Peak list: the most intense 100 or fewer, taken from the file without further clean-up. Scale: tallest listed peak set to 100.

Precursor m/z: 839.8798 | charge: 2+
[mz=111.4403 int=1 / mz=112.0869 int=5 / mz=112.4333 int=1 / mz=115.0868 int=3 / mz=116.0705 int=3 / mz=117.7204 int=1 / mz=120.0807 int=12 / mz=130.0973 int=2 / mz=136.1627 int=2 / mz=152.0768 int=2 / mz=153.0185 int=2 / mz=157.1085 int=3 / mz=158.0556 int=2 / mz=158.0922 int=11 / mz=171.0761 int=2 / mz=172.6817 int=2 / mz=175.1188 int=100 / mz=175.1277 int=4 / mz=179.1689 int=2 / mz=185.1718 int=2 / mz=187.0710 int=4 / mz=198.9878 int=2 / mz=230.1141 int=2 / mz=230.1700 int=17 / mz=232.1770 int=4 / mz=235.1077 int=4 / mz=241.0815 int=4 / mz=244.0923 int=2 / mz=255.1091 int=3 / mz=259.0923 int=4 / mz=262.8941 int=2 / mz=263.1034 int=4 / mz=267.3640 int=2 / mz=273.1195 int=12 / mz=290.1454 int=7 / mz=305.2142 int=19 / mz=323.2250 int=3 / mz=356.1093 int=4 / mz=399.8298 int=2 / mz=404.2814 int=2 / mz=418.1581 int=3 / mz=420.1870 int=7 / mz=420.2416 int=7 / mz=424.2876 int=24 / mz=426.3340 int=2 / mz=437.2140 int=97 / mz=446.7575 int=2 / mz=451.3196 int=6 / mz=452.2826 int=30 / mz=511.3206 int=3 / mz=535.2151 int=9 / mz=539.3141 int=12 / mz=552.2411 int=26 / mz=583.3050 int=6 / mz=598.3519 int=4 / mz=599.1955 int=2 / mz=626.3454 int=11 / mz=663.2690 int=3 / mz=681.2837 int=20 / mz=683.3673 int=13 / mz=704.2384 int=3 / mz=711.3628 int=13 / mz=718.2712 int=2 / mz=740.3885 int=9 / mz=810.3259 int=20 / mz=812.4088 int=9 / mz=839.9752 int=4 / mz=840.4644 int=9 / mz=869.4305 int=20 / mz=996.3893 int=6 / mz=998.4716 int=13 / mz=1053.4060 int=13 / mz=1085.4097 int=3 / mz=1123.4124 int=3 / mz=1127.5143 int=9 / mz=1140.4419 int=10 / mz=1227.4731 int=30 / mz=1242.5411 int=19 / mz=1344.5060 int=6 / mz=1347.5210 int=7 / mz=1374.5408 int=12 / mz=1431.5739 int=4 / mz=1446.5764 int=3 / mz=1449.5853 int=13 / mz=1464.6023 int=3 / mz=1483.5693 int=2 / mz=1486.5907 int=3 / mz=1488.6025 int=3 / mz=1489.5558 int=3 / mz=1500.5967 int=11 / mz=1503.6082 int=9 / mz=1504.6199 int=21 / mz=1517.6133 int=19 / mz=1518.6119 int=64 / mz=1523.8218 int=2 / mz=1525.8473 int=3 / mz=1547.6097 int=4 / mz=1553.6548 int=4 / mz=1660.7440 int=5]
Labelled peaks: 175.1188 -> y1 +R | 290.1454 -> y2 +D | 437.2140 -> y3 +F | 552.2411 -> y4 +D | 681.2837 -> y5 +E | 810.3259 -> y6 +E | 996.3893 -> y8 +GE | 1053.4060 -> y9 +G | 1140.4419 -> y10 +S | 1227.4731 -> y11 +S | 452.2826 -> b1 +(+304.21)-F | 539.3141 -> b2 +S | 626.3454 -> b3 +S | 683.3673 -> b4 +G | 740.3885 -> b5 +G | 869.4305 -> b6 +E | 998.4716 -> b7 +E | 1127.5143 -> b8 +E | 1242.5411 -> b9 +D | 157.1085 -> y1-H2O | 158.0922 -> y1-NH3 | 273.1195 -> y2-NH3 | 420.1870 -> y3-NH3 | 535.2151 -> y4-NH3 | 663.2690 -> y5-H2O | 1123.4124 -> y10-NH3 | 424.2876 -> a1 | 511.3206 -> a2 | 598.3519 -> a3 | 187.0710 -> internal GE | 235.1077 -> internal DF-CO | 241.0815 -> internal EE-H2O | 244.0923 -> internal GGE | 259.0923 -> internal EE | 263.1034 -> internal DF | 112.0869 -> imm(R-NH3) | 120.0807 -> imm(F) | 305.2142 -> whole tag
Candidates:
1) (+304.21)-FSSGGEEEDFDR [99%]
Elemental formula: C65[13C]7H104N16[15N]2O28
Bond coverage: 11 of 11
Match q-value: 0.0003
Protein: Actin-binding LIM protein 3 (Ablim3, Q69ZX8)
Order not shown by the fragments: none

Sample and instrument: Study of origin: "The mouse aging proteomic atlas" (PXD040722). The sample analysed here came from Mus musculus. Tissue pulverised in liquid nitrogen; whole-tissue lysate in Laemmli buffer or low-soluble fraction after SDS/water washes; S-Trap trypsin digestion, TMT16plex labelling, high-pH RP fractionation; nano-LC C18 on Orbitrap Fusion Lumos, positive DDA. Sample details: strain: C57BL/6J; genotype: wild type; mixed in run: ages 6, 15, 24 and 30 months. Digestion protease: trypsin. Acquisition instrument: Orbitrap Fusion Lumos.